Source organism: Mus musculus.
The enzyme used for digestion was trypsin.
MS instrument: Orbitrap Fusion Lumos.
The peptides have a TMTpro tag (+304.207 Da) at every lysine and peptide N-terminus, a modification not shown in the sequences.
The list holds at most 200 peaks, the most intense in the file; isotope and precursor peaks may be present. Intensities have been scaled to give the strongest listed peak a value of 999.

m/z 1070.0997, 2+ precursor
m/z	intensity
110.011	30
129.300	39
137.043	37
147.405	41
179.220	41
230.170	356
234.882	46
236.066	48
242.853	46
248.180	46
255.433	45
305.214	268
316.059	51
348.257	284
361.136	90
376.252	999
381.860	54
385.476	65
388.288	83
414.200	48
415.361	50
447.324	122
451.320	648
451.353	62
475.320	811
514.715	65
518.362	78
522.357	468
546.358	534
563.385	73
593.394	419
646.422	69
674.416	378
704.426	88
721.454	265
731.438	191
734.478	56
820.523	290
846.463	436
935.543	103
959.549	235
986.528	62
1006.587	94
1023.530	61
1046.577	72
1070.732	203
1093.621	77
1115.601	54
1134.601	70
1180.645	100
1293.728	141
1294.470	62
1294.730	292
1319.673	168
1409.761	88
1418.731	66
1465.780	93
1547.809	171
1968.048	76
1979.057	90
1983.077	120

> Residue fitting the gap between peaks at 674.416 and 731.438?
Spacing 57.022 -> glycine (G), residue mass 57.021.

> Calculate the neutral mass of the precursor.
From (m/z − 1.00728) × 2 we get 2138.185 Da.

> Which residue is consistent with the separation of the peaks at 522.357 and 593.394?
A residue mass of 71.037, that of alanine (A), matches the observed gap of 71.037.

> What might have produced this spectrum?
AVAQGN[Deamidated]LSSADVQAAK
Posterior probability: 0.99
Close rivals: none found

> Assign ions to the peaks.
305.214	cleaved tag
348.257	a1
361.136	int SSAD
376.252	b1
414.200	int QGN[Deamidated]L
447.324	a2
451.320	y1
475.320	b2
518.362	a3
522.357	y2
546.358	b3
593.394	y3
646.422	a4
674.416	b4
704.426	y4-NH3
721.454	y4
731.438	b5
820.523	y5
846.463	b6
935.543	y6
959.549	b7
1006.587	y7
1046.577	b8
1093.621	y8
1115.601	b9-H2O
1180.645	y9
1293.728	y10
1319.673	b11
1465.780	y12

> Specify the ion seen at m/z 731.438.
m/z 731.438, ion b5, the first 5 residues (AVAQG), charge 1+.